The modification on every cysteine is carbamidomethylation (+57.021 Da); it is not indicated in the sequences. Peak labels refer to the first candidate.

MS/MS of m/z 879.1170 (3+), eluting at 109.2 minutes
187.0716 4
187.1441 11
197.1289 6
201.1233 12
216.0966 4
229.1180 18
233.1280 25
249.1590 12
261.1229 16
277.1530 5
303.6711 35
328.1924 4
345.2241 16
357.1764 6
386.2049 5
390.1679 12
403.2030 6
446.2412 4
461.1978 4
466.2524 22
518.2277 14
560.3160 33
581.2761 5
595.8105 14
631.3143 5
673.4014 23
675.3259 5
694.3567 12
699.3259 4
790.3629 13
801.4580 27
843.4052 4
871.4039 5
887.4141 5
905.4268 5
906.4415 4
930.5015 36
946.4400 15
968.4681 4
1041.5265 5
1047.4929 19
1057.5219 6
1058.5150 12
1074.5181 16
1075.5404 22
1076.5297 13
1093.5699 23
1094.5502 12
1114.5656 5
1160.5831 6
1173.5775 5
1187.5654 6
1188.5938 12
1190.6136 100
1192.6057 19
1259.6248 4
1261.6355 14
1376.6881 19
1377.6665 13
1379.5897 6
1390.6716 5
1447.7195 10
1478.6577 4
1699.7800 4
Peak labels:
345.22: y3 +GLR
560.32: y5 +SQ
673.40: y6 +L
801.46: y7 +Q
930.50: y8 +E
1093.57: y9 +Y
1190.61: y10 +P
595.81: y10^2
1376.69: y12 +DA
1447.72: y13 +A
277.15: b2 +LY
905.43: b8
1075.54: b10 +LG
328.19: y3-NH3
1076.53: y9-NH3
1173.58: y10-NH3
887.41: b8-H2O
1057.52: b10-H2O
1058.52: b10-NH3
249.16: a2
187.07: int(AD)
201.12: int(LS)
216.10: int(NT)
233.13: int(PY-CO)
261.12: int(PY)
357.18: int(GIAD)
386.20: int(GINT)
390.17: int(PYE)
518.23: int(PYEQ)
Candidate: LYENGINTLGIADAPYEQLSQGLR
Conf.: 99%
Formula: C116H183N31O39; Theoretical neutral mass: 2634.3289 Da; Precursor mass error: +0.1 ppm; Protein: ATP-grasp domain-containing protein (IGS65_001745, A0AAX1K3A0); Observed mass: 2634.329 Da; Residues the ladder does not order: L1-Y2, E3-T8, L9-G10, D13-A14, S20-Q21, G22-R24
Likely co-fragmented peptide: LDYSESLMTHAMVLTGVDLDENGK, charge 3, m/z 880.08; its peaks: b2 229.12, y6 675.33, y7 790.36, y10 1047.49, y11 1160.58, b12 1379.59, b13 1478.66

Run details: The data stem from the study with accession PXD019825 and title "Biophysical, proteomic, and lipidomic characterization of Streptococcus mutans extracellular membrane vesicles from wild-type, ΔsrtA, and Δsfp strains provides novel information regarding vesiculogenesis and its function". The biological material was derived from Streptococcus mutans serotype C. Sample conditions: material: cytoplasmic membrane; medium: Terleckyj defined medium; genotype: wild type. Digestion of the proteins employed trypsin. Instrument used: Q Exactive HF.